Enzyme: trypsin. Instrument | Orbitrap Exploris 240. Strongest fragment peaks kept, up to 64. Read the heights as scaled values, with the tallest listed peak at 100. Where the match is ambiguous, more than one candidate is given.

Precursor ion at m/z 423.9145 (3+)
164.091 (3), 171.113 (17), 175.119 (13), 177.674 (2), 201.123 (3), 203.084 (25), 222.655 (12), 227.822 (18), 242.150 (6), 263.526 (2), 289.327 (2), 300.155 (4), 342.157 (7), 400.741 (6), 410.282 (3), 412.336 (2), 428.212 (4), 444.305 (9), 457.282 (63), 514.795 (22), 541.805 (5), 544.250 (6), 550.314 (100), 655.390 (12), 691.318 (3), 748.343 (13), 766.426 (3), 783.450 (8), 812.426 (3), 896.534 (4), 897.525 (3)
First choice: GIADIQLDRLR (confidence 99%)
Modified residues: none
Theoretical neutral mass: 1268.7201 Da
Explained intensity: 74%
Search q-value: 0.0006
Order not fixed by the main ion series: G1-I2, Q6-D8, R9-L10
Peak identities: [(171.113, "b_2"), (175.119, "y_1"), (222.655, "y_3(2+)"), (242.150, "b_3"), (300.155, "internal IAD"), (400.741, "y_6(2+)"), (428.212, "internal ADIQ"), (444.305, "y_3"), (457.282, "y_7(2+)"), (514.795, "y_8(2+)"), (541.805, "y_9-NH3(2+)"), (550.314, "y_9(2+)"), (655.390, "y_5-NH3"), (783.450, "y_6-NH3"), (896.534, "y_7-NH3")]